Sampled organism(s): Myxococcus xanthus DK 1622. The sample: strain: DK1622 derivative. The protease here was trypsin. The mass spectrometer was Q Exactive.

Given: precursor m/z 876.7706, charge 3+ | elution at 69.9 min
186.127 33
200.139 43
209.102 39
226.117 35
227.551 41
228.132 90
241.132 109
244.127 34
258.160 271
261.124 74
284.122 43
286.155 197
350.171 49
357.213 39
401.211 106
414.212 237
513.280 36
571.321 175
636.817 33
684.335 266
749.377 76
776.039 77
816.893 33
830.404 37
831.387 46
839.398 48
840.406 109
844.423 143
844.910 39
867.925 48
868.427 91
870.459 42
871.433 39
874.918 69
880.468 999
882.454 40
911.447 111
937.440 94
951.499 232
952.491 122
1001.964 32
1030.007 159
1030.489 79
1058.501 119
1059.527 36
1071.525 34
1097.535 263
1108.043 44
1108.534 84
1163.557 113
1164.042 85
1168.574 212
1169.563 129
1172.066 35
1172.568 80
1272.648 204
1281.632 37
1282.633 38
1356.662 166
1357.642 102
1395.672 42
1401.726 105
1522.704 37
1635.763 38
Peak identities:
m/z 401.211: y3 +PER
m/z 684.335: y5 +PW
m/z 880.468: y7 +PV
m/z 951.499: y8 +A
m/z 1272.648: y11 +PSH
m/z 636.817: y11(2+)
m/z 1635.763: y14 +YAE
m/z 937.440: y16(2+) +HT
m/z 1001.964: y17(2+) +E
m/z 1058.501: y18(2+) +L
m/z 1108.043: y19(2+) +V
m/z 1172.066: y20(2+) +Q
m/z 286.155: b2 +WV
m/z 414.212: b3 +Q
m/z 513.280: b4 +V
m/z 1356.662: b11
m/z 839.398: b14(2+) +PSH
m/z 874.918: b15(2+) +A
m/z 1071.525: y9-17
m/z 1163.557: y20-17(2+)
m/z 1522.704: b13-18
m/z 830.404: b14-18(2+)
m/z 258.160: a2
m/z 200.139: internal VQ-28
m/z 209.102: internal HA
m/z 228.132: internal VQ
m/z 1172.568: y20(2+) isotope
Peptide matches:
* WVQVLEHTYAEPSHAPVPWPER	99%
Molecular formula: C123H174N32O33 | Mass error: -0.8 ppm | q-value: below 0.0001 | Observed mass: 2627.290 Da | Residues whose order the peaks leave open: W1-V2, H7-T8, Y9-E11, P12-H14, P16-V17, P18-W19, P20-R22